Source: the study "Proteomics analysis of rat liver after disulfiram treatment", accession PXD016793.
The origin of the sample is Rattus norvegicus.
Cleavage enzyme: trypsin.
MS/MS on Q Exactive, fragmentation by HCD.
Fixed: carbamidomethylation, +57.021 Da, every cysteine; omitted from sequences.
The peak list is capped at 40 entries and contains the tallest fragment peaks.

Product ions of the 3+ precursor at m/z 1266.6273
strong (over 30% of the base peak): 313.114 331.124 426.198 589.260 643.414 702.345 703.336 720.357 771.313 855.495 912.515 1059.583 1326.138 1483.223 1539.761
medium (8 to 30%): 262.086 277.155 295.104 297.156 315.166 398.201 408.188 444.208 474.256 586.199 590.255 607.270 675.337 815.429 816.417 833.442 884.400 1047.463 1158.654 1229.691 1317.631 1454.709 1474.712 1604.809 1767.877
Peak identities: [(643.41, "y6"), (855.50, "y8 +PD"), (912.52, "y9 +G"), (1059.58, "y10 +F"), (1158.65, "y11 +V"), (1229.69, "y12 +A"), (1604.81, "y15 +NTC"), (1767.88, "y16 +Y"), (1326.14, "y24²⁺"), (1454.71, "y27²⁺ +GSI"), (1483.22, "y28²⁺ +G"), (1539.76, "y29²⁺ +I"), (331.12, "b3 +ENS"), (444.21, "b4 +I"), (607.27, "b5 +Y"), (720.36, "b6 +L"), (833.44, "b7 +I"), (1317.63, "y24-NH3²⁺"), (1474.71, "y28-NH3²⁺"), (313.11, "b3-H2O"), (426.20, "b4-H2O"), (589.26, "b5-H2O"), (702.35, "b6-H2O"), (703.34, "b6-NH3"), (815.43, "b7-H2O"), (816.42, "b7-NH3"), (262.09, "int TC"), (277.16, "int IY"), (297.16, "int NSI-H2O"), (315.17, "int NSI"), (586.20, "int PEEDD")]
Best hit: ENSIYLIGGSIPEEDDGKLYNTCAVFGPDGNLLVK (prob. 90%)
Theoretical neutral mass: 3796.8506 Da
Precursor mass error: +2.5 ppm
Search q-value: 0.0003
Source protein: Omega-amidase NIT2 (Nit2, Q497B0)
Protein positions: 75-109
Observed mass: 3796.860 Da
Residues whose order the peaks leave open: E1-S3, G9-I11, P12-L19, N21-C23, P28-D29, G30-K35